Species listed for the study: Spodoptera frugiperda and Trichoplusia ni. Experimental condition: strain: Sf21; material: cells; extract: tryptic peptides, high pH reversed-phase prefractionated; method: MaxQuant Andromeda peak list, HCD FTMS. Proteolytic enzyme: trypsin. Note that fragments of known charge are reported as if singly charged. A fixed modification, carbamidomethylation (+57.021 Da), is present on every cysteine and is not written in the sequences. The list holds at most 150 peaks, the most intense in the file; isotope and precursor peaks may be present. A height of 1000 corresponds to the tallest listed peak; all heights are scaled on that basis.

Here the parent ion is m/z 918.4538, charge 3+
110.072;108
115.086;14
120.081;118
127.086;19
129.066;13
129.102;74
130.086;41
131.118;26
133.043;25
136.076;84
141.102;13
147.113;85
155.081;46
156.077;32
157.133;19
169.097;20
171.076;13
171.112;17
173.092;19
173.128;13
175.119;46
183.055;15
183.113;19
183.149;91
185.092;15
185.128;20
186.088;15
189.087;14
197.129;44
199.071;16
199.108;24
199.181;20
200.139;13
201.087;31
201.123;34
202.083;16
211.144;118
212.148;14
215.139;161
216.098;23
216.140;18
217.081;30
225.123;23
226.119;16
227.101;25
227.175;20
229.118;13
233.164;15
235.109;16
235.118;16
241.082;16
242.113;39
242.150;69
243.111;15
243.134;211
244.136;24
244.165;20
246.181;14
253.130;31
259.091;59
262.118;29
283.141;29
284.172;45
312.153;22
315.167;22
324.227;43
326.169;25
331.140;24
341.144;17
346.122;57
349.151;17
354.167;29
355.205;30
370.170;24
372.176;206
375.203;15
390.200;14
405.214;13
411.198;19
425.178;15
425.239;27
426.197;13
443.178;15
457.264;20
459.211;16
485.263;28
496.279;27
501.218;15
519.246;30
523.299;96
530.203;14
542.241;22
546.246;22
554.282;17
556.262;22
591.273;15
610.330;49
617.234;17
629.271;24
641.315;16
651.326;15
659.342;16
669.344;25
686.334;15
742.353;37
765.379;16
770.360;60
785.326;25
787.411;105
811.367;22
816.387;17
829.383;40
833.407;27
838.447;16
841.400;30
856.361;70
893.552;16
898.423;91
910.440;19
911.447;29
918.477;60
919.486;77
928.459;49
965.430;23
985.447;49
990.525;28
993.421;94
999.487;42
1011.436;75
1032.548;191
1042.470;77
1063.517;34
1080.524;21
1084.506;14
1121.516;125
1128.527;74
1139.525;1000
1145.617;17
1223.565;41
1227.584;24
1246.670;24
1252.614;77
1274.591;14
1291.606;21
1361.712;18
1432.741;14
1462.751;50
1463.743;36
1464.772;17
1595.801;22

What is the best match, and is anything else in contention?
LEEIFNSISEEPLLPGSGACSPAAHK [0.99]

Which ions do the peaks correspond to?
1139.525 (y12), 243.134 (b2), 372.176 (b3), 215.139 (a2), 1121.516 (y12-H2O), 211.144 (internal-PL), 120.081 (imm. F), 110.072 (imm. H), 523.299 (y5), 183.149 (internal-PL-CO), 898.423 (y9), 147.113 (y1), 1042.470 (y11), 1252.614 (y13), 129.102 (y1-H2O), 770.360 (y7), 259.091 (internal-EE), 346.122 (internal-SEE), 1462.751 (y15), 610.330 (y6), 985.447 (y10), 155.081 (internal-PG), 284.172 (y2), 324.227 (internal-PLL), 130.086 (y1-NH3), 242.113 (internal-PGS), 1463.743 (y15 iso1), 201.123 (internal-SI), 519.246 (internal-EEIF), 841.400 (y8), 355.205 (y3), 217.081 (internal-SE), 262.118 (internal-FN), 354.167 (b3-H2O), 485.263 (b4), 833.407 (b7), 133.043 (imm. C(cam)), 227.101 (internal-EP), 370.170 (internal-PGSGA), 199.108 (internal-EP-CO), 244.136 (b2 iso1), 331.140 (internal-FNS-H2O), 216.098 (internal-SGA), 225.123 (b2-H2O), 315.167 (internal-NSI), 1291.606 (b11), 169.097 (internal-PA), 457.264 (a4), 199.181 (internal-LL-CO), 227.175 (internal-LL), 183.113 (internal-SI-H2O), 127.086 (internal-PG-CO), 216.140 (a2 iso1), 816.387 (b7-NH3), 349.151 (internal-FNS), 459.211 (internal-ISEE), 199.071 (internal-SE-H2O), 241.082 (internal-EE-H2O), 202.083 (internal-NS), 185.092 (internal-SP), 443.178 (internal-SEEP), 375.203 (internal-IFN), 530.203 (internal-PGSGAC), 1274.591 (b11-NH3), 212.148 (internal-PL iso1), 189.087 (internal-SE-CO), 390.200 (internal-EIF), 129.066 (internal-GA), 141.102 (internal-PA-CO), 173.128 (internal-SI-CO)

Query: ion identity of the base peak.
m/z: 1139.525 | Ion: y12 | Description: the last 12 residues (PGSGACSPAAHK), charge 1+